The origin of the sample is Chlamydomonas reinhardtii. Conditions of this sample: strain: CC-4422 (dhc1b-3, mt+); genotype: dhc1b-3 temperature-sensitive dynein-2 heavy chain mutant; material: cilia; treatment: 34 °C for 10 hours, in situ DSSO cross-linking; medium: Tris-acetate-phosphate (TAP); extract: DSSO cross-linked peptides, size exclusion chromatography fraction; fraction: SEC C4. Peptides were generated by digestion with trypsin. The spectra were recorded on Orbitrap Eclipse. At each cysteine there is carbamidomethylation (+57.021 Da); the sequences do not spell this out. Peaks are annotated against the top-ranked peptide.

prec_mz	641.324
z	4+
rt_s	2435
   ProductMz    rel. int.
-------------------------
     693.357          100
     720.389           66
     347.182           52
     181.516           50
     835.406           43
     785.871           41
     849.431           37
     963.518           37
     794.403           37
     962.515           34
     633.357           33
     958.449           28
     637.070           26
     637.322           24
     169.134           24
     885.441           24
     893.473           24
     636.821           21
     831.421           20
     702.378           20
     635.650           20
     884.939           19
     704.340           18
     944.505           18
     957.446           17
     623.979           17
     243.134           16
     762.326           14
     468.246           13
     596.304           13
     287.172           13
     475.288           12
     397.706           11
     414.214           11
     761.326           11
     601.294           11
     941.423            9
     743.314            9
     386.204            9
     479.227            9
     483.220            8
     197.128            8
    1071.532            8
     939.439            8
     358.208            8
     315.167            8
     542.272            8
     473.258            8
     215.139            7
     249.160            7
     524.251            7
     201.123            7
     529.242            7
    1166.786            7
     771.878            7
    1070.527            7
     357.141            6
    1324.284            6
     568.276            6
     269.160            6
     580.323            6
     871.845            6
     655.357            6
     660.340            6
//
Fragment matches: int. LT-H2O at 197.128 | int. VT at 201.123 | int. LT at 215.139 | a2 at 249.160 | y6^2 at 347.182 | y7^2 at 397.706 | b3 at 414.214 | y4 at 468.246 | b12^3 at 524.251 | b4 at 542.272 | int. KFEY at 568.276 | y5 at 596.304 | b15^3 at 623.979 | precursor-H2O^4 at 636.821 | precursor-NH3^4 at 637.070 | precursor-NH3^4 M+1 at 637.322 | b5 at 655.357 | y6 at 693.357 | b11^2 at 704.340 | b12^2 at 785.871 | y7 at 794.403 | b13^2 at 835.406 | b14^2 at 884.939 | b14^2 M+1 at 885.441 | y8 at 893.473
Possible identities:
1. YIHQLTSCKFEYVVTPQTYGK - near certain, 99%
Mods: only the fixed ones; Cleavages seen: 10 of 20; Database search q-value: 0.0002; From protein: 1,3-beta-glucan synthase (CHLRE_13g574900v5, A0A2K3CZX6); Location: 2755-2775; Measured neutral mass: 2561.267 Da; Stretches of unproven order: Y1-H3, T6-E11, T18-K21
Probably co-isolated: GSGIANTCPVLESGTTNLK [z=3] - b4 at 315.167 | b5 at 386.204 | y4 at 475.288 | b7 at 601.294 | y6 at 633.357 | y7 at 720.389 | b8 at 761.326 | y8 at 849.431 | b10 at 957.446 | y9 at 962.515 | b11 at 1070.527